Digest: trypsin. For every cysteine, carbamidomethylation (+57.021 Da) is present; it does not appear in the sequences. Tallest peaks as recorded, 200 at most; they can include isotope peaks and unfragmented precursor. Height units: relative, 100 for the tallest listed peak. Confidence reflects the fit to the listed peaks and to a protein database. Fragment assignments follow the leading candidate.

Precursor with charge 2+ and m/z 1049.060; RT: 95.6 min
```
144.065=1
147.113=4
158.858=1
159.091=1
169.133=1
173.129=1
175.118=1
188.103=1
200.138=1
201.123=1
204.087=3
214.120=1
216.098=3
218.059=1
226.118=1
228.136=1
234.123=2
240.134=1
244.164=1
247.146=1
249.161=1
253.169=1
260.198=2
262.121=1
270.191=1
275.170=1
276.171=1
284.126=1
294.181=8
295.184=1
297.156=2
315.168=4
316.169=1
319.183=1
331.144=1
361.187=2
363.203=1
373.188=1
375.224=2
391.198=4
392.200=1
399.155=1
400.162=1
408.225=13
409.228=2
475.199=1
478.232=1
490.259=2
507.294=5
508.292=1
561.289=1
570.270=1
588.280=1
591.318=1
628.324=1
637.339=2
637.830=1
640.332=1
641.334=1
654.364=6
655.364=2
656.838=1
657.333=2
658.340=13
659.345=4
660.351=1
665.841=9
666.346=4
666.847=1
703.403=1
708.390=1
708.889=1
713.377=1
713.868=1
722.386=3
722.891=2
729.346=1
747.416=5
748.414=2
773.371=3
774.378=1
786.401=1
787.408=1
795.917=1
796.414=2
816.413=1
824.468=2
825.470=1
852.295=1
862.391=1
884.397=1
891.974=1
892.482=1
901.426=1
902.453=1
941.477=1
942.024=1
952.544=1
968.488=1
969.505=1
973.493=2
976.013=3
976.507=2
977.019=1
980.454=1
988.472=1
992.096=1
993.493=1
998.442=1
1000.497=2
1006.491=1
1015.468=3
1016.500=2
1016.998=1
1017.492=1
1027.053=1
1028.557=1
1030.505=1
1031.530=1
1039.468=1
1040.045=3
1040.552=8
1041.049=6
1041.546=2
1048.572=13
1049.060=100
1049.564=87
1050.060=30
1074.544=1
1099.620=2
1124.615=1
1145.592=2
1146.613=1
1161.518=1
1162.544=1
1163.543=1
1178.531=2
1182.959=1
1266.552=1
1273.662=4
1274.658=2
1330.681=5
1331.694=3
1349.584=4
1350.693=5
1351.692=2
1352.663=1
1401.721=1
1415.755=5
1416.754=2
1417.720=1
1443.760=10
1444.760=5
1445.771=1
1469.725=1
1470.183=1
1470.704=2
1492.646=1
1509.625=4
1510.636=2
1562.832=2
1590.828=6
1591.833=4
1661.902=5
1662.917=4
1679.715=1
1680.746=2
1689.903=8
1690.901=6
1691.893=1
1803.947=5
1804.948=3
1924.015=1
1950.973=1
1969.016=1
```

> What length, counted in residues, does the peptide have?
A total of 18 residues.

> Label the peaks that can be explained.
y1 147.113 | y2 294.181 | y3 408.225 | y4 507.294 | y5 654.364 | y7 824.468 | y8 952.544 | y10 1124.615 | y12 1350.693 | y15++ 891.974 | b2 216.098 | b3 315.168 | b4 478.232 | b5 591.318 | b6 747.416 | b8 973.493 | b9 1074.544 | b10 1145.592 | b11 1273.662 | b11++ 637.339 | b12 1330.681 | b12++ 665.841 | b13 1443.760 | b13++ 722.386 | b14 1590.828 | b14++ 795.917 | b15 1689.903 | b16 1803.947 | b17++ 976.013 | y2-H2O 276.171 | y3-NH3 391.198 | y4-NH3 490.259 | b3-H2O 297.156 | b11-H2O++ 628.324 | b12-H2O++ 656.838 | b12-NH3++ 657.333 | b13-H2O++ 713.377 | b13-NH3++ 713.868 | b14-NH3++ 787.408 | a2 188.103 | a14 1562.832 | a15 1661.902 | precursor-H2O++ 1040.045 | precursor-NH3++ 1040.552 | precursor++ 1049.060 | int. TV-CO 173.129 | int. TV 201.123 | int. VN 214.120 | int. NF-CO 234.123 | int. FV 247.146 | int. NF 262.121 | int. LR 270.191 | int. FVN 361.187 | y2 iso1 295.184 | b3 iso1 316.169 | y3-NH3 iso1 392.200 | y3 iso1 409.228 | y4 iso1 508.292 | y5 iso1 655.364 | b12++ iso1 666.346 | b12++ iso2 666.847 | b13++ iso1 722.891 | b6 iso1 748.414 | y7 iso1 825.470 | y15++ iso1 892.482 | b17++ iso1 976.507 | precursor-NH3++ iso1 1041.049 | precursor-NH3++ iso2 1041.546 | precursor++ iso1 1049.564 | precursor++ iso2 1050.060 | b11 iso1 1274.658 | b12 iso1 1331.694 | y12 iso1 1351.692 | b13 iso1 1444.760 | b13 iso2 1445.771 | b14 iso1 1591.833 | a15 iso1 1662.917 | b15 iso1 1690.901 | b15 iso2 1691.893 | b16 iso1 1804.948

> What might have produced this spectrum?
NTVYLRPETAQGIFVNFK
Match confidence: 99%
Competing matches: none

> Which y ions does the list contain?
y1, y2, y3, y4, y5, y7, y8, y10, y12 and y15.

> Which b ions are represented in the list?
b2, b3, b4, b5, b6, b8, b9, b10, b11, b12, b13, b14, b15, b16 and b17.

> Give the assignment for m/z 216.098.
m/z 216.098 is identified as b2, representing the first 2 residues (NT), charge 1+.

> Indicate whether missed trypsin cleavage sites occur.
None.